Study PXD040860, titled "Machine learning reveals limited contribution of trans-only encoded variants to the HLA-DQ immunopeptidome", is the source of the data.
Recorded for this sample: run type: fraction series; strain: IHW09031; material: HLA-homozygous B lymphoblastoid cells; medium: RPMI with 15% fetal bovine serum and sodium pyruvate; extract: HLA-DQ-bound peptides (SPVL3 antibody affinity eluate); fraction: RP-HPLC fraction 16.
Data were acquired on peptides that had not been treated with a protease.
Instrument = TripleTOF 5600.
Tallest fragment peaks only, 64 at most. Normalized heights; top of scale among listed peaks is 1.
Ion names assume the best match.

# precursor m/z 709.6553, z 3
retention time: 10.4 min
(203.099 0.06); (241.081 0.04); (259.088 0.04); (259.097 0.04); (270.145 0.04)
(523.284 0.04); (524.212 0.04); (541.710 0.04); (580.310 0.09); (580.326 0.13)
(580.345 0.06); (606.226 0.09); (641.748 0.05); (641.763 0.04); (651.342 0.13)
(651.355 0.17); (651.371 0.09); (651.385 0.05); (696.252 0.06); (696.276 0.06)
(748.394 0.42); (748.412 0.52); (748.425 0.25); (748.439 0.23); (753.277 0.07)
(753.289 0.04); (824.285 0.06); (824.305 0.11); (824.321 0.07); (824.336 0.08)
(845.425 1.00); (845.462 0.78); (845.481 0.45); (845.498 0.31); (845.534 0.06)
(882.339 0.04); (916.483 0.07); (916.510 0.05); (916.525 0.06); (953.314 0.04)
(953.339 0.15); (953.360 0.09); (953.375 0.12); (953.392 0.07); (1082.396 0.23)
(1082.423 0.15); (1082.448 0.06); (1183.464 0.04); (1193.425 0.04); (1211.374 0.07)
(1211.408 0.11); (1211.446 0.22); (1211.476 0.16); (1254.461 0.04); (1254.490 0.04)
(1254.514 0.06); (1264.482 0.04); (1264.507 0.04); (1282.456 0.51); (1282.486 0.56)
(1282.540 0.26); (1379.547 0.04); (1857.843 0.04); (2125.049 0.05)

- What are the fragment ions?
  270.145 = y3 +PGP | 580.326 = y6 +GPR | 651.355 = y7 +A | 748.412 = y8 +P | 845.462 = y9 +P | 916.510 = y10 +A | 524.212 = b5 | 696.252 = b7 +GD | 753.277 = b8 +G | 824.321 = b9 +A | 953.360 = b10 +E | 1082.396 = b11 +E | 541.710 = b11 2+ | 1211.446 = b12 +E | 606.226 = b12 2+ | 1282.486 = b13 +A | 641.748 = b13 2+ | 1379.547 = b14 +P | 1857.843 = b19 | 1193.425 = b12-H2O | 1264.482 = b13-H2O | 1183.464 = a12 | 1254.490 = a13

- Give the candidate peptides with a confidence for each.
  * AEGEHGDGAEEEAPPAGPRPGP, almost certain

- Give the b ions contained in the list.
  b5, b7, b8, b9, b10, b11, b12, b13, b14 and b19.

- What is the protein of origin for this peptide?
  Protein unc-93 homolog B1 (UNC93B1, Q9H1C4), residues 552 to 573.

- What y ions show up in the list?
  y3, y6, y7, y8, y9 and y10.

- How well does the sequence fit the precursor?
  Taking 709.6506 as the calculated m/z, the error equals +6.6 ppm.